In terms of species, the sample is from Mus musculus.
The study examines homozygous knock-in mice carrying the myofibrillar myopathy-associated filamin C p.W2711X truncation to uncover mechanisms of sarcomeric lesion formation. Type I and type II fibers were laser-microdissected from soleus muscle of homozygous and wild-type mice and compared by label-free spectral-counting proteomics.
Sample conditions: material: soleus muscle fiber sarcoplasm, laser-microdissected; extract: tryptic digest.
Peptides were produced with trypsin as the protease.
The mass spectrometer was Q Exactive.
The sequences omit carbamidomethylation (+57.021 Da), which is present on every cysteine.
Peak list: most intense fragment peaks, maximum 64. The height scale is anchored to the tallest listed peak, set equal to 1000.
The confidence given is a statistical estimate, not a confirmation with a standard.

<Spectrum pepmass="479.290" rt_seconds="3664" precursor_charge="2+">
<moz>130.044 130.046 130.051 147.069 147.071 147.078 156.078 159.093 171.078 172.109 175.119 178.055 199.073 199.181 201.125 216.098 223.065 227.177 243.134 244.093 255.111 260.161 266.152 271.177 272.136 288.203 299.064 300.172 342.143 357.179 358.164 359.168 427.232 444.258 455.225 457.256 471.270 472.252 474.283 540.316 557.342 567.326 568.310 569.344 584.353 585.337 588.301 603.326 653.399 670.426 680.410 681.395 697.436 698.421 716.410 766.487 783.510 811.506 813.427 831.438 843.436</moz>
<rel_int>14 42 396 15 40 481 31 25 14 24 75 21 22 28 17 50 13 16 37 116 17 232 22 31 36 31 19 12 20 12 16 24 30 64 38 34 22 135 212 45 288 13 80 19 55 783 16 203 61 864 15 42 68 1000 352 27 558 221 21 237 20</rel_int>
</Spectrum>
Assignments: 147.078 is y1 | 260.161 is y2 | 272.136 is b2 | 359.168 is b3 | 472.252 is b4 | 585.337 is b5 | 698.421 is b6 | 811.506 is b7 | 130.051 is y1-NH3 | 243.134 is y2-NH3 | 255.111 is b2-NH3 | 342.143 is b3-NH3 | 455.225 is b4-NH3 | 567.326 is b5-H2O | 568.310 is b5-NH3 | 680.410 is b6-H2O | 681.395 is b6-NH3 | 444.258 is a4 | 557.342 is a5 | 670.426 is a6 | 783.510 is a7 | 199.181 is internal LL-CO | 201.125 is internal SL | 227.177 is internal LL
Best candidate: RDSLLIIQ [99%]
Mods: none; Calculated mass: 956.5655 Da; Matched intensity: 72%; Species: Mus musculus; Order not fixed by the main ion series: R1-D2